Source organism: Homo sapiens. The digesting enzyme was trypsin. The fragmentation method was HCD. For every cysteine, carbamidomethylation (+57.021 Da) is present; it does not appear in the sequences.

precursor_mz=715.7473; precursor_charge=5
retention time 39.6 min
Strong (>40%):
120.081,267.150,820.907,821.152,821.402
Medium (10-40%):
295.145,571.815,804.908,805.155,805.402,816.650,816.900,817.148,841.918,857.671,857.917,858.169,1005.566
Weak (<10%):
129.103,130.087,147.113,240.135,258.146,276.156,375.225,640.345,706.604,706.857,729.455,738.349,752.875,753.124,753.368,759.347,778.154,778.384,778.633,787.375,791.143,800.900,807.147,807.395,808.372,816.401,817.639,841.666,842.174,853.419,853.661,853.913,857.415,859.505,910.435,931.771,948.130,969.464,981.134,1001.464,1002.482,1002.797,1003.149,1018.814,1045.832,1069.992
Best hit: FFGNTWAEM[+15.9949]YRNRYWKEHHFEGIALVEK
ID confidence: 0.90
Mods: oxidation on M9
Formula: C167H232N44O43S
Theoretical neutral mass: 3573.7041 Da
Precursor mass error: -1.1 ppm
Share of listed intensity explained: 28%
Backbone bonds with an ion: 8 of 27
Neutral mass: 3573.700 Da
Assignments: {"imm F": 120.081, "a2": 267.150, "y10^2+": 571.815, "b2": 295.145, "y9": 1005.566, "y1": 147.113, "y2-H2O": 258.146, "y2": 276.156, "y7": 729.455, "y11^2+": 640.345, "y1-H2O": 129.103, "y1-NH3": 130.087, "y3": 375.225}